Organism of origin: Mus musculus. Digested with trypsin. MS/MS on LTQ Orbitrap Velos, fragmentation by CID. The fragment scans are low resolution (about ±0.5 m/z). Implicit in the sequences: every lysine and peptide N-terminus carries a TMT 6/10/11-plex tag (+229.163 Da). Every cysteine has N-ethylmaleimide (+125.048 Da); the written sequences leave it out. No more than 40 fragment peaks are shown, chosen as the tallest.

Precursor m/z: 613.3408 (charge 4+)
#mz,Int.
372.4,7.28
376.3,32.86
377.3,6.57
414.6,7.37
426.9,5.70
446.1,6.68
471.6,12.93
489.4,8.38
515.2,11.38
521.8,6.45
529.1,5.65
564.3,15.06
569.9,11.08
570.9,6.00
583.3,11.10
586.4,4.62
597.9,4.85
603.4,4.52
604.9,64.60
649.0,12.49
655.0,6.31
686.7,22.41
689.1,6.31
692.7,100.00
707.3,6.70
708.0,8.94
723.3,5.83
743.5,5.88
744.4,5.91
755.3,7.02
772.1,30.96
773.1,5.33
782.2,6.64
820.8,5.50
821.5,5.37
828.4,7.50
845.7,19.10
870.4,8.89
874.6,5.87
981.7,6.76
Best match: YNDTFWKEFGTNIK
Chance of being right: 99%
Formula: C107[13C]12H175N22[15N]3O30 | Theoretical neutral mass: 2449.3250 Da | Error: +3.7 ppm | Backbone bonds with an ion: 10 of 13 | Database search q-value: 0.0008 | Protein match: Endoplasmin (Hsp90b1, P08113) | Protein positions: 480-493
Fragment assignments: y_1 = 376.3 | b_8 2+ = 772.1 | y_13 3+ = 686.7 | b_9 2+ = 845.7 | y_12 3+ = 649.0 | b_5 = 870.4 | y_2 = 489.4 | b_12 2+ = 981.7 | b_7 2+ = 707.3 | y_1 iso1 = 377.3 | y_5-NH3 = 744.4 | y_5-H2O = 743.5 | b_4 = 723.3 | y_3-NH3 = 586.4 | y_3 = 603.4